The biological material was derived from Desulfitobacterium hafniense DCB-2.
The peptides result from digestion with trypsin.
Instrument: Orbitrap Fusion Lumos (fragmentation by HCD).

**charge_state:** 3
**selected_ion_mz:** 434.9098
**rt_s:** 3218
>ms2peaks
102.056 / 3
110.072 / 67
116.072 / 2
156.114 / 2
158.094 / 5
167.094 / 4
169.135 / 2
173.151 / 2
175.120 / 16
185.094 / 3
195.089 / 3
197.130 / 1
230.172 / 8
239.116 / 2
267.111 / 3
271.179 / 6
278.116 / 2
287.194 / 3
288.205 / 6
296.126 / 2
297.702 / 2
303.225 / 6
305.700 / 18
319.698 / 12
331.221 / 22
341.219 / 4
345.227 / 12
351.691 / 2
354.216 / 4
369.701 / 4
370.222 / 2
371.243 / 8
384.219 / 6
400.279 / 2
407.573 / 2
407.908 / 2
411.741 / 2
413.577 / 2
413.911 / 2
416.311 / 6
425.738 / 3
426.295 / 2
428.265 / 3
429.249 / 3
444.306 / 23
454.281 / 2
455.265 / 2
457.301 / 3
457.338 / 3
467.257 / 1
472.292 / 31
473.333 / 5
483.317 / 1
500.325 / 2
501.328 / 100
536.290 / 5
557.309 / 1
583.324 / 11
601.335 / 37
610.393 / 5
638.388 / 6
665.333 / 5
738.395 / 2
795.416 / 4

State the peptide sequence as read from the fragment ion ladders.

The precursor at m/z 434.9098 with charge 3+ has a neutral mass of 1301.708 Da.

From the C-terminus, the y series, with water plus one proton (19.018) as its origin:
y1 175.120: +156.102 = R
y2 288.205: +113.085 = L/I
y4 536.290: +248.085 = a gap that may be M(+15.99) + T (this step gives no order)
y5 665.333: +129.043 = E
Taking the last y ion from MH+ leaves 637.38 = an unassigned stretch

b ladder as read from the N-terminus, with a proton (1.007) as the base:
b1 331.221: +330.214 = T with the terminal +229.16
b2 444.306: +113.085 = L/I
b3 501.328: +57.022 = G
b4 638.388: +137.060 = H

Combined: (+229.16)-TLGHE(248.085 Da)LR. These steps give only the mass of each gap. Mass does not tell L from I, so L stands for either.

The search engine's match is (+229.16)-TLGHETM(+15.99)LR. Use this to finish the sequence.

248.085 = TM(+15.99) (calculated 248.083)
Calculated mass 1301.696 Da; observed 1301.708 Da.

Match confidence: 99%
Interpreted peaks:
175.120  y1 +R
288.205  y2 +L
536.290  y4 +TM(+15.99)
665.333  y5 +E
331.221  b1 +(+229.16)-T
444.306  b2 +L
501.328  b3 +G
638.388  b4 +H
319.698  b4++
384.219  b5++ +E
158.094  y1-NH3
271.179  y2-NH3
371.243  y3-CH4SO
472.292  y4-CH4SO
601.335  y5-CH4SO
738.395  y6-CH4SO
795.416  y7-CH4SO
426.295  b2-H2O
483.317  b3-H2O
425.738  b6-H2O++
303.225  a1
416.311  a2
473.333  a3
610.393  a4
413.577  p-CH4SO+++
167.094  int. GH-CO
195.089  int. GH
239.116  int. HE-CO
267.111  int. HE
102.056  immonium E
110.072  immonium H
230.172  intact tag
413.911  p-CH4SO+++ M+1